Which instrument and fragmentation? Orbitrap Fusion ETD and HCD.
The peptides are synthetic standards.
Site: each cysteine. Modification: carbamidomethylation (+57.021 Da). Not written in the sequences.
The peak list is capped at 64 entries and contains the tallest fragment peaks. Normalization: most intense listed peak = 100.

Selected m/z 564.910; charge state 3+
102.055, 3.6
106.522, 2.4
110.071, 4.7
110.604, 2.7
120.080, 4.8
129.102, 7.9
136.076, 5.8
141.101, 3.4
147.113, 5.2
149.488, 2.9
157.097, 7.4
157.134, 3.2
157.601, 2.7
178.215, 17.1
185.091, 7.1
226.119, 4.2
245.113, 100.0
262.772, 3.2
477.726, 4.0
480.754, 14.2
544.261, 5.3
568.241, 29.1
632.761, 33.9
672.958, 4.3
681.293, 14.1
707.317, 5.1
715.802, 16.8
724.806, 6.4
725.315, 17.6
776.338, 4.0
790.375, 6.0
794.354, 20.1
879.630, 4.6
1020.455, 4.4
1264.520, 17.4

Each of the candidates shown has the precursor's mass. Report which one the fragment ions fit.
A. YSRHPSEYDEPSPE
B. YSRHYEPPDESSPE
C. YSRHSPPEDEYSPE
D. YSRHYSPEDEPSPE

YSRHYSPEDEPSPE, option D. Matching b and y ions: 8 for A, 5 for B, 5 for C and 10 for D.

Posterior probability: 0.99
Annotation:
- 245.113: y2
- 544.261: b4
- 707.317: b5
- 794.354: b6
- 1020.455: b8
- 568.241: b9 2+
- 1264.520: b10
- 632.761: b10 2+
- 681.293: b11 2+
- 724.806: b12 2+
- 776.338: b6-H2O
- 715.802: b12-H2O 2+
- 157.097: int. SP-CO
- 185.091: int. SP
- 102.055: imm(E)
- 110.071: imm(H)
- 136.076: imm(Y)